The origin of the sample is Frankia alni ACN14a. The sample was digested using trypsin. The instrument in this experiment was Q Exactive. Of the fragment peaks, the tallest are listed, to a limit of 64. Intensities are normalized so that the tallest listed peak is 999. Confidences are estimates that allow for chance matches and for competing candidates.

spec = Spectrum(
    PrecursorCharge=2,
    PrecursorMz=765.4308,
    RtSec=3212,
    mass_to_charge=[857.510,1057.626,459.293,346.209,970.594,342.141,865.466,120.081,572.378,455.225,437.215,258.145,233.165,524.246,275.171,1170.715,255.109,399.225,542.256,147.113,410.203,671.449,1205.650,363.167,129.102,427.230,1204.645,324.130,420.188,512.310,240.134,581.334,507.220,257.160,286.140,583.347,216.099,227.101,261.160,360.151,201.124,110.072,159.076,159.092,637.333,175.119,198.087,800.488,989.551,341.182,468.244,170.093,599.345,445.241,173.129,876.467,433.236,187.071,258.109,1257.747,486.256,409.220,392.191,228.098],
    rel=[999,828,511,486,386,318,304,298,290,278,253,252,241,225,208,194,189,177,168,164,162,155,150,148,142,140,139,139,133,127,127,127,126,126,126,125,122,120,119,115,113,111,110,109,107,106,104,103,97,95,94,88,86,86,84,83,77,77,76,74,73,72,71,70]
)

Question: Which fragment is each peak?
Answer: y(1)-H2O at 129.102; y(1) at 147.113; internal GT at 159.076; internal SL-CO at 173.129; internal GE at 187.071; b(3)-H2O at 198.087; internal SL at 201.124; b(3) at 216.099; b(4)-H2O at 255.109; y(2)-H2O at 257.160; y(2)-NH3 at 258.145; y(2) at 275.171; internal GEV at 286.140; b(5)-H2O at 342.141; y(3) at 346.209; b(5) at 360.151; internal IGEV at 399.225; b(6)-H2O at 455.225; y(4) at 459.293; b(7)-H2O at 542.256; y(5) at 572.378; y(6) at 671.449; y(7) at 800.488; y(8) at 857.510; y(9) at 970.594; y(10) at 1057.626; y(11) at 1170.715; y(12) at 1257.747

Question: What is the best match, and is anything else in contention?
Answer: {"GGTGSLSIGEVILAQK": "confident"}